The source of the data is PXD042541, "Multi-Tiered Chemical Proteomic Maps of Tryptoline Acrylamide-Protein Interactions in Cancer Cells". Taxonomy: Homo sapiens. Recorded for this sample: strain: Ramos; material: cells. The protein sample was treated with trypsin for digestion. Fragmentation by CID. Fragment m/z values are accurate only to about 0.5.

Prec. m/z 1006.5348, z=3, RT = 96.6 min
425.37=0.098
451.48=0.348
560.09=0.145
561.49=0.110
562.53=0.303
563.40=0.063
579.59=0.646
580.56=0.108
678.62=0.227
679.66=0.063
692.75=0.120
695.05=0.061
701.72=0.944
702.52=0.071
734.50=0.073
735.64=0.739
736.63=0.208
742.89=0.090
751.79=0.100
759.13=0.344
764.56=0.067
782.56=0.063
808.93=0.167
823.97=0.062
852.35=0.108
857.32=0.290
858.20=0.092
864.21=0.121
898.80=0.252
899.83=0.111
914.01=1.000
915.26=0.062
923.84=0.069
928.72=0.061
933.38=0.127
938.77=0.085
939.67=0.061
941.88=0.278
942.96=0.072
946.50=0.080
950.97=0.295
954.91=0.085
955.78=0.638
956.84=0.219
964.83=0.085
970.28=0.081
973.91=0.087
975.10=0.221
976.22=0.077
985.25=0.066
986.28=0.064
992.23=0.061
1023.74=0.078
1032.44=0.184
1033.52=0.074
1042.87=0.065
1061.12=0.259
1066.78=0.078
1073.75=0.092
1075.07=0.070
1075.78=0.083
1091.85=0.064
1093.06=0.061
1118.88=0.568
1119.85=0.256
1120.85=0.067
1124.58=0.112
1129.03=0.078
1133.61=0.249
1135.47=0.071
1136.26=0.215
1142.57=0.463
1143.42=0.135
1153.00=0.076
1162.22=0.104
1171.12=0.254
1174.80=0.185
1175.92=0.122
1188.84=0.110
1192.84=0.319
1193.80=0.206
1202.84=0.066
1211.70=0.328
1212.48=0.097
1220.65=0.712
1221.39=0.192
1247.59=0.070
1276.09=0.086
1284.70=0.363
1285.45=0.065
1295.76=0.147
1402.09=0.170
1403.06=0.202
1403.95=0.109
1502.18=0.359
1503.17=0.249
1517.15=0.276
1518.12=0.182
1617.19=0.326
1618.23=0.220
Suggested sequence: IDSIPHLNNSTPLVDPSVYGYGVQK[TMTpro]
Chance of being right: 99%
Competing matches: n/a
Bonds covered: 13 of 24; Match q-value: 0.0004; Neutral mass: 3016.583 Da
Assignments: 701.72: y10++; 735.64: y4+; 579.59: y2+; 955.78: y6+; 1118.88: y7+; 1502.18: b14+; 451.48: y1+; 759.13: y11++; 1617.19: b15+; 1192.84: b11+; 950.97: b18++; 941.88: b18-H2O++; 1517.15: y11+; 1119.85: y7+ isotope; 898.80: y5+; 1503.17: b14+ isotope; 678.62: y3+; 1618.23: b15+ isotope; 956.84: y6+ isotope; 736.63: y4+ isotope; 1193.80: b11+ isotope; 1403.06: b13+; 1174.80: b11-H2O+; 1032.44: b19++; 1518.12: y11+ isotope; 1402.09: y10+; 808.93: y12++ or b15++; 560.09: y7++; 1175.92: b11-H2O+ isotope; 864.21: y21+++; 899.83: y5+ isotope; 1403.95: b13+ isotope; 580.56: y2+ isotope; 751.79: b14++; 1073.75: b10-H2O+; 938.77: y6-NH3+; 1091.85: b10+; 679.66: y3+ isotope; 939.67: y6-NH3+ isotope